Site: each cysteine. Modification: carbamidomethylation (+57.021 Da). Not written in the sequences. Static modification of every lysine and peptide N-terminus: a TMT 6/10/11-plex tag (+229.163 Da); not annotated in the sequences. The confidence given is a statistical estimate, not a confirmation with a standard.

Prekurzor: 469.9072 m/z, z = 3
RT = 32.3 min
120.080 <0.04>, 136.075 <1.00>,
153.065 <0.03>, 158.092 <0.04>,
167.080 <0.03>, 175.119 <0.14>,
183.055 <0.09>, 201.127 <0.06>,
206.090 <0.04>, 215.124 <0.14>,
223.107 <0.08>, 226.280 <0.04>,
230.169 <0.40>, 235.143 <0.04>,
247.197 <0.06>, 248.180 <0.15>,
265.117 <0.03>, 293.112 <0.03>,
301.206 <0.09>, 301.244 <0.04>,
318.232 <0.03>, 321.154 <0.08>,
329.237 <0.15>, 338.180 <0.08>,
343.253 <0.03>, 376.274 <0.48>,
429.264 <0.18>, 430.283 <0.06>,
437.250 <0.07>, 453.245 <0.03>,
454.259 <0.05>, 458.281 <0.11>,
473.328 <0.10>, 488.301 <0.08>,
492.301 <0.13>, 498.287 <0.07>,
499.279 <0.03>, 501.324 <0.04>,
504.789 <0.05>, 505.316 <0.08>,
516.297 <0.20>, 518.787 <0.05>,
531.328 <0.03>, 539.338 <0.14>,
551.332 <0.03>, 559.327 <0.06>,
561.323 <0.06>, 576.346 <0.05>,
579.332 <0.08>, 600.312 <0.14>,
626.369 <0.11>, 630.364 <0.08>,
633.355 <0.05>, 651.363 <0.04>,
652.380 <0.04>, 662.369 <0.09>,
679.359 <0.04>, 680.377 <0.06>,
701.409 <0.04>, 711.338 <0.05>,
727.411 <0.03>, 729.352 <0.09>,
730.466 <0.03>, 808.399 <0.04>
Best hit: AQSYEYVYR
Assignment confidence: confident, 99%
Mods: only the fixed ones
Calculated monoisotopic mass: 1406.7033 Da
Intensity explained: 46%
Cleavages seen: 8 of 8
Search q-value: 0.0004
Source protein: Acetoacetyl-CoA synthetase (AACS, Q86V21)
Location: 416-424
Labelled peaks: 136.075 [imm(Y)]; 158.092 [y1-17]; 175.119 [y1]; 230.169 [whole tag]; 301.206 [b1]; 321.154 [y2-17]; 338.180 [y2]; 429.264 [b2]; 437.250 [y3]; 488.301 [a3]; 498.287 [b3-18]; 516.297 [b3]; 600.312 [y4]; 651.363 [a4]; 679.359 [b4]; 711.338 [y5-18]; 729.352 [y5]; 808.399 [b5]

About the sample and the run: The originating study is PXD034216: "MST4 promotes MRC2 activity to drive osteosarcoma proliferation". Sample from Homo sapiens. The sample: strain: SaOS-2; material: osteosarcoma cells; tmt mix: MST4 overexpression and empty vector control, three replicates each. For digestion, trypsin was used. Spectra were recorded on Orbitrap Fusion using HCD fragmentation.